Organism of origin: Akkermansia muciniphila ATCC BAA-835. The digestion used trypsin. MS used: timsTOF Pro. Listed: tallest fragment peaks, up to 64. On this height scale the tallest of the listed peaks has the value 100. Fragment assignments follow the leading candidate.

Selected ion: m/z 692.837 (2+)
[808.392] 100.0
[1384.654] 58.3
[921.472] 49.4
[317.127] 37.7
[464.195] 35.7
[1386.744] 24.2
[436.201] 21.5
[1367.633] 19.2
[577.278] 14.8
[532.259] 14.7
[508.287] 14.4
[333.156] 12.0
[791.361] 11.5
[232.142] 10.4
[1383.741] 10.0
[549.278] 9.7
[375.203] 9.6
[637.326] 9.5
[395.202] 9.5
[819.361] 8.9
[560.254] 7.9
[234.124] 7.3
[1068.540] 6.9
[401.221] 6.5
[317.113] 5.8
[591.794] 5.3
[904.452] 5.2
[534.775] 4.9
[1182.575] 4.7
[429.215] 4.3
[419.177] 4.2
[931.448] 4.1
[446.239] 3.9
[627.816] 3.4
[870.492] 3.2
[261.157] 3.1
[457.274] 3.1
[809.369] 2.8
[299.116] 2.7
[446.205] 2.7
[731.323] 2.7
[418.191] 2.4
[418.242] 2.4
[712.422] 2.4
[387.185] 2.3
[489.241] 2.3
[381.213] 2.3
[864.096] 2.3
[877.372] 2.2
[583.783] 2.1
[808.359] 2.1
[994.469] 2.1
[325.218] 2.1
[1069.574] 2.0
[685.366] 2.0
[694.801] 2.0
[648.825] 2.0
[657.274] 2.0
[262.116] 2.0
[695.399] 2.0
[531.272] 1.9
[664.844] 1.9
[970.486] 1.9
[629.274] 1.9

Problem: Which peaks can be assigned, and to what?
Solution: y(2) +GR (232.142), y(3) +Y (395.202), y(4) +L (508.287), y(5) +E (637.326), y(7) +NG (808.392), y(8) +I (921.472), y(9) +F (1068.540), y(9)²⁺ (534.775), y(10) +N (1182.575), y(10)²⁺ (591.794), b(3) +MAN (317.127), b(4) +F (464.195), b(5) +I (577.278), b(8) +NGE (877.372), y(7)-NH3 (791.361), y(8)-NH3 (904.452), b(3)-H2O (299.116), b(5)-NH3 (560.254), b(7)-NH3 (731.323), a(4) (436.201), parent (1384.654), internal NF-CO (234.124), internal FI (261.157), internal NF (262.116), internal ANF (333.156), internal NFI (375.203), internal ANFI (446.239), internal NFIN (489.241)

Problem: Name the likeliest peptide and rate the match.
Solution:
1. MANFINGELYGR [99%]